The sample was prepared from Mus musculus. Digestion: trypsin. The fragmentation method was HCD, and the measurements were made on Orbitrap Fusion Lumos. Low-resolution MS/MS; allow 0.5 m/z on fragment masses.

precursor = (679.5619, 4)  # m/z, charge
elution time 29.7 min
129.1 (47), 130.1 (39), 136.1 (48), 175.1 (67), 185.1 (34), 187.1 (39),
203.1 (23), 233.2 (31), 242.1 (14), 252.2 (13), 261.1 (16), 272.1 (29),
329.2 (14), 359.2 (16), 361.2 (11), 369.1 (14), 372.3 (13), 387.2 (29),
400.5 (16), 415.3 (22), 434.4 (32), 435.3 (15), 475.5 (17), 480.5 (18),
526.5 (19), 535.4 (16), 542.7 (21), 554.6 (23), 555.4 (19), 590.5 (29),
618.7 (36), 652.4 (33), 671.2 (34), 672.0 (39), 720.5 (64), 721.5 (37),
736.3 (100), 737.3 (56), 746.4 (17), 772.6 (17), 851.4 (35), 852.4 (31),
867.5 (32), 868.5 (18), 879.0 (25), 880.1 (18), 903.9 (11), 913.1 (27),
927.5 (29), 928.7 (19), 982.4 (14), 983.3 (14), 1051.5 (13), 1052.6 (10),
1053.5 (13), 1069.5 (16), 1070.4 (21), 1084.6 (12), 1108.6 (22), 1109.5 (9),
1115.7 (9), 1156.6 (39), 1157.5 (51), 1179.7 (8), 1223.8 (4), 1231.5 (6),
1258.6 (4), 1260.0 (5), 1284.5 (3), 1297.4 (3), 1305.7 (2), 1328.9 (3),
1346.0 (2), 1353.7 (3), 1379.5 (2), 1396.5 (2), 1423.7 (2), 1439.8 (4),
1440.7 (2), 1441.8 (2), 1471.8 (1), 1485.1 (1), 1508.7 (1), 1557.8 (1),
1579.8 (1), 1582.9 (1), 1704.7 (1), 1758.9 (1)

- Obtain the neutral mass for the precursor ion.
  Subtract 1.00728 from the m/z and multiply the result by 4: 2714.218 Da.

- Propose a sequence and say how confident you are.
  MSAAVEDASPPGYPYAGPSPSAHHYR (high)

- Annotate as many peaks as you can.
  175.1 is y(1), 720.5 is y(13)++, 136.1 is imm Y, 672.0 is y(12)++, 618.7 is y(17)+++, 434.4 is y(7)++, 867.5 is y(7), 272.1 is b(3)-H2O, 590.5 is y(11)++, 927.5 is y(17)++, 879.0 is y(16)++, 1108.6 is y(10), 526.5 is y(9)++, 868.5 is y(7) isotope, 480.5 is b(10)++ or y(13)+++, 1051.5 is y(9), 361.2 is b(4), 1109.5 is y(10) isotope, 1179.7 is y(11), 1439.8 is y(13), 1258.6 is b(13)-H2O, 1440.7 is y(13) isotope

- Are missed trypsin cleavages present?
  It has none.